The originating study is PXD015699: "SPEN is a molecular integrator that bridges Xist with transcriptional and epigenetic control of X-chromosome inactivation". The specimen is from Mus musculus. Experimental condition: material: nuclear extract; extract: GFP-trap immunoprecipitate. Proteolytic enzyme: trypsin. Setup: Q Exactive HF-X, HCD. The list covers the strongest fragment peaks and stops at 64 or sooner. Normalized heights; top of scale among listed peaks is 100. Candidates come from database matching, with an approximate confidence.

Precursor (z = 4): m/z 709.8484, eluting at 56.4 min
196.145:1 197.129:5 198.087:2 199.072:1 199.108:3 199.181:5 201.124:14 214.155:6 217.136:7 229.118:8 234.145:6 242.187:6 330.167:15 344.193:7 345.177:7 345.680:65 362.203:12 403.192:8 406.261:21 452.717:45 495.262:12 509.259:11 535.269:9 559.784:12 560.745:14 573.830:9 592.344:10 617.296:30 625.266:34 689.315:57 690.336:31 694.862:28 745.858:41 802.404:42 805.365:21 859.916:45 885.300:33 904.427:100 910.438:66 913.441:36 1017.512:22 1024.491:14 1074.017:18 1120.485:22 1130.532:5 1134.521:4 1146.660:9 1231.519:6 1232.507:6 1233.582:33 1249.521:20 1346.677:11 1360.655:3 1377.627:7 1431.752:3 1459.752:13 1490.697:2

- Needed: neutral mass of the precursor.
  2835.364 Da, the result of (m/z minus 1.00728) times 4.

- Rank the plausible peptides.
  VGNRYQADITDLLKEGEEDGRDQSK
Conf.: confident

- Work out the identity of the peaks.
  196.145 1 ?
197.129 5 ?
198.087 2 ?
199.072 1 ?
199.108 3 ?
199.181 5 ?
201.124 14 internal DI-CO
214.155 6 ?
217.136 7 ?
229.118 8 internal DI
234.145 6 y_2
242.187 6 internal LK
330.167 15 internal DIT
344.193 7 y_3-H2O
345.177 7 y_3-NH3
345.680 65 y_6^2+
362.203 12 y_3
403.192 8 y_7^2+
406.261 21 ?
452.717 45 b_8^2+
495.262 12 ?
509.259 11 b_9^2+
535.269 9 y_14^3+
559.784 12 b_10^2+
560.745 14 y_10^2+
573.830 9 ?
592.344 10 ?
617.296 30 b_11^2+
625.266 34 y_11^2+
689.315 57 y_12^2+
690.336 31 ?
694.862 28 ?
745.858 41 y_13^2+
802.404 42 y_14^2+
805.365 21 ?
859.916 45 y_15^2+
885.300 33 ?
904.427 100 b_8
910.438 66 y_16^2+
913.441 36 ?
1017.512 22 b_9
1024.491 14 y_18^2+
1074.017 18 b_19^2+
1120.485 22 y_10
1130.532 5 ?
1134.521 4 ?
1146.660 9 ?
1231.519 6 y_11-H2O
1232.507 6 y_11-NH3
1233.582 33 b_11
1249.521 20 y_11
1346.677 11 b_12
1360.655 3 ?
1377.627 7 y_12
1431.752 3 a_13
1459.752 13 b_13
1490.697 2 y_13

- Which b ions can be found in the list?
  b8, b9, b10, b11, b12, b13 and b19.

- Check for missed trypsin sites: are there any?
  3 in total, after R4, K14 and R21.

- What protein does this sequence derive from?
  Metastasis-associated protein MTA1 (Mta1, Q8K4B0), residues 169 to 193.

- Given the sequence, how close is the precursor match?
  The mass error is +0.4 ppm, as the calculated m/z is 709.8481.